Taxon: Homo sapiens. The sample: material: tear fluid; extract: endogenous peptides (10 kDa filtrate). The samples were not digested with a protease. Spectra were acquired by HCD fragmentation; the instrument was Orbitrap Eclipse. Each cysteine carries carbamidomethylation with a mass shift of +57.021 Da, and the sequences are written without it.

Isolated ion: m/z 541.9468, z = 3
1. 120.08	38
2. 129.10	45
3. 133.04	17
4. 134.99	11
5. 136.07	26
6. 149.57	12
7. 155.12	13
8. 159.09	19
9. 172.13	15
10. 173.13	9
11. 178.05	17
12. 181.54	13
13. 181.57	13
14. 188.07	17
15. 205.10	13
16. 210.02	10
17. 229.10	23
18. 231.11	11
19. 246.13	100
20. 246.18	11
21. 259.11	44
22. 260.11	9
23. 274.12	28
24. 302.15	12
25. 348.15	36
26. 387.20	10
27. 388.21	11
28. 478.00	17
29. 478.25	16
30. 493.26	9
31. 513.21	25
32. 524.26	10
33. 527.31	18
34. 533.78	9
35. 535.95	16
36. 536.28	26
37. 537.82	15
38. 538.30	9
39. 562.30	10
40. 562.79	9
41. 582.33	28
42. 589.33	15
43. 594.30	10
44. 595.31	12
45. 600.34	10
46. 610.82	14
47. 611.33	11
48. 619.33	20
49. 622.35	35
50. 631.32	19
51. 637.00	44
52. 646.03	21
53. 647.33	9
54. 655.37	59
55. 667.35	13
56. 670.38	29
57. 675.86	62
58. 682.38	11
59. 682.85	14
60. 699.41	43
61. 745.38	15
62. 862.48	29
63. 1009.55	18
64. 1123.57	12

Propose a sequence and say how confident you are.
CLLNNFYPREAKV
Match confidence: almost certain

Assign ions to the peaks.
120.08 imm(F); 133.04 a1; 136.07 imm(Y); 246.13 a2; 246.18 y2; 274.12 b2; 387.20 b3; 535.95 prec-H2O^3; 536.28 prec-H2O^3+i; 562.30 y9^2; 582.33 PREAK internal; 619.33 y10^2; 667.35 y11-NH3^2; 675.86 y11^2; 682.38 y6-NH3; 699.41 y6; 745.38 b12-NH3^2; 862.48 y7; 1009.55 y8; 1123.57 y9